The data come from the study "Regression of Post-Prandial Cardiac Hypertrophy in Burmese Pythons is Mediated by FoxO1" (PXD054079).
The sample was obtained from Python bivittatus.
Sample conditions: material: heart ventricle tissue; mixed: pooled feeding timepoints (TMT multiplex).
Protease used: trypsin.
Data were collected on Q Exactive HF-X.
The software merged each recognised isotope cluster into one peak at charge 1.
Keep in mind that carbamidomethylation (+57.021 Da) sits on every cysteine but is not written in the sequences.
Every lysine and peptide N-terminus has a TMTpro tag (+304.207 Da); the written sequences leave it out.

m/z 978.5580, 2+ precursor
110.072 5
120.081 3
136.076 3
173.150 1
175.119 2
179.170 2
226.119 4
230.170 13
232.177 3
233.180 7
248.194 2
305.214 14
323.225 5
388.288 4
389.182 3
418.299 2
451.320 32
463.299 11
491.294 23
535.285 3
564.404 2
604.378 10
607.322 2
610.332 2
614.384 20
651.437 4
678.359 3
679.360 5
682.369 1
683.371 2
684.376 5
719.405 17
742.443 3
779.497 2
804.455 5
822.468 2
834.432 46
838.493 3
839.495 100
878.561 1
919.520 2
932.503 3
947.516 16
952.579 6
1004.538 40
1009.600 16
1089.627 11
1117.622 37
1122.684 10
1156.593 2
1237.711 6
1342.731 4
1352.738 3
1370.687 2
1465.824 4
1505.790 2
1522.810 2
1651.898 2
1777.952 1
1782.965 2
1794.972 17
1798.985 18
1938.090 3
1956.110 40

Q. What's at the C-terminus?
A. Lysine, symbol K.

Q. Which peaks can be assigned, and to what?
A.
- 451.32: y1
- 614.38: y2
- 742.44: y3
- 839.50: y4
- 952.58: y5
- 1009.60: y6
- 1122.68: y7
- 1237.71: y8
- 1352.74: y9
- 1465.82: y10
- 491.29: b1
- 604.38: b2
- 719.41: b3
- 834.43: b4
- 947.52: b5
- 1004.54: b6
- 1117.62: b7
- 1342.73: b9
- 1505.79: b10
- 822.47: y4-17
- 463.30: a1
- 919.52: a5
- 1089.63: a7
- 1956.11: parent
- 226.12: internal PQ
- 389.18: internal PQY
- 136.08: imm. Y
- 305.21: whole tag

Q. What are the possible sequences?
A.
1. WLDDIGLPQYK, firm